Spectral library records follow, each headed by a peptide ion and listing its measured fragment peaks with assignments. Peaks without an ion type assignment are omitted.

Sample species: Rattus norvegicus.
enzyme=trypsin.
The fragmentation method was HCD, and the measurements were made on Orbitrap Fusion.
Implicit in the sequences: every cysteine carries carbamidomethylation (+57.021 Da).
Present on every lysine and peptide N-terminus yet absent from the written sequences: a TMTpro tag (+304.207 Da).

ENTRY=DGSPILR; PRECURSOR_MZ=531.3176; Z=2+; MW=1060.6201
m/z (Th)	Intensity	label
158.093	10	y1-NH3
175.119	51	y1
183.149	12	int(PI-CO)
211.144	11	int(PI)
271.177	13	y2-NH3
288.203	6	y2
305.215	5	tag ion
324.228	5	int(PIL)
420.241	11	b1
481.314	11	y4-NH3
498.340	10	y4
536.301	4	a3
546.285	17	b3-H2O
564.295	30	b3
624.384	7	y6-H2O
642.394	100	y6
746.438	8	a5
774.432	13	b5
Certainty: 90%

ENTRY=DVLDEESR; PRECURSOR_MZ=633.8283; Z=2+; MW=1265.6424
m/z (Th)	Intensity	label
158.093	23	y1-NH3
175.119	44	y1
244.141	5	y2-H2O
245.077	8	int(DE)
245.125	17	y2-NH3
262.151	100	y2
305.215	12	tag ion
373.184	5	y3-H2O
391.194	22	y3
420.242	51	b1
502.226	11	y4-H2O
519.310	23	b2
520.237	93	y4
618.235	5	y5-NH3
747.422	33	b4
748.348	5	y6
829.407	5	y7-H2O
847.416	60	y7
876.464	12	b5
1005.510	5	b6
Certainty: 99%

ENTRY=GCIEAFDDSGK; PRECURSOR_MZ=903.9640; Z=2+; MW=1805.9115
m/z (Th)	Intensity	label
305.215	39	tag ion
334.241	7	a1
362.236	38	b1
451.321	26	y1
494.272	33	a2
508.342	29	y2
522.267	84	b2
595.374	92	y3
607.356	35	a3
635.351	37	b3
710.400	56	y4
736.397	22	a4
764.394	100	b4
807.435	6	a5
825.428	23	y5
835.431	56	b5
954.502	8	a6
972.494	19	y6
982.501	19	b6
1043.532	23	y7
1097.529	29	b7
1172.572	8	y8
1212.552	30	b8
1285.660	6	y9
1356.609	6	b10
Certainty: 99%

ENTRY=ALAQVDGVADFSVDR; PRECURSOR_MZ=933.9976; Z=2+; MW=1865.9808
m/z (Th)	Intensity	label
120.081	21	Imm-F
158.092	7	y1-NH3
175.119	61	y1
273.119	5	y2-NH3
305.214	25	tag ion
348.256	29	a1
376.251	67	b1
476.246	6	y4
489.335	30	b2
560.372	28	b3
605.303	6	y5-H2O
606.287	5	y5-NH3
623.314	100	y5
688.431	21	b4
787.500	5	b5
902.527	9	b6
947.454	6	y9-H2O
959.549	9	b7
965.468	71	y9
1080.493	8	y10
1378.662	9	y13
1491.740	5	y14
Certainty: 99%